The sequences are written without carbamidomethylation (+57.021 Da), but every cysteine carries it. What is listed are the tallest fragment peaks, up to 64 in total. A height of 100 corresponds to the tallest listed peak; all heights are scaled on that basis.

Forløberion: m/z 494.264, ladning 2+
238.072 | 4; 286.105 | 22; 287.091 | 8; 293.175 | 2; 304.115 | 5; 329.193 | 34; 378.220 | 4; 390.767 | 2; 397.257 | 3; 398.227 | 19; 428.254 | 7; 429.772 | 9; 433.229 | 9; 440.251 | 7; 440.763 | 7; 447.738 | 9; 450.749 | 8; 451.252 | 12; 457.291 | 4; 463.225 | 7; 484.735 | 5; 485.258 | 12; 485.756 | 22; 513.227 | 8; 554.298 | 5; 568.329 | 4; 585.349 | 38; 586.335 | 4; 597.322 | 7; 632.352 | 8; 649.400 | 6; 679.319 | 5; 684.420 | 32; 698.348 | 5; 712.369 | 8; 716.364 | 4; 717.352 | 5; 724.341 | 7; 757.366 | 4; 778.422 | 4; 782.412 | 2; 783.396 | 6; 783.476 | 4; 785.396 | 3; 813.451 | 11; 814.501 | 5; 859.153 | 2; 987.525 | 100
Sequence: SSEVQKGPR
Reliability: 99%
Formula: C40H70N14O15 | From protein: Phosphatidylglycerophosphate synthase (CCNA_01217, A0A0H3C8X4) | Residues: 2-10 | Taxon: Caulobacter vibrioides | Observed mass: 986.513 Da | Order taken from the database: P8-R9
Assigned peaks: 329.193 = y3, 457.291 = y4, 585.349 = y5, 293.175 = y5 2+, 684.420 = y6, 813.451 = y7, 450.749 = y8 2+, 304.115 = b3, 716.364 = b7, 568.329 = y5-NH3, 398.227 = y7-H2O 2+, 286.105 = b3-H2O, 513.227 = b5-H2O, 698.348 = b7-H2O, 485.258 = precursor-H2O 2+, 485.756 = precursor-NH3 2+, 987.525 = precursor

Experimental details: This one is from Caulobacter vibrioides NA1000. The sample: strain: NA1000; medium: PYE. The protein sample was treated with trypsin for digestion. Acquired on timsTOF Pro.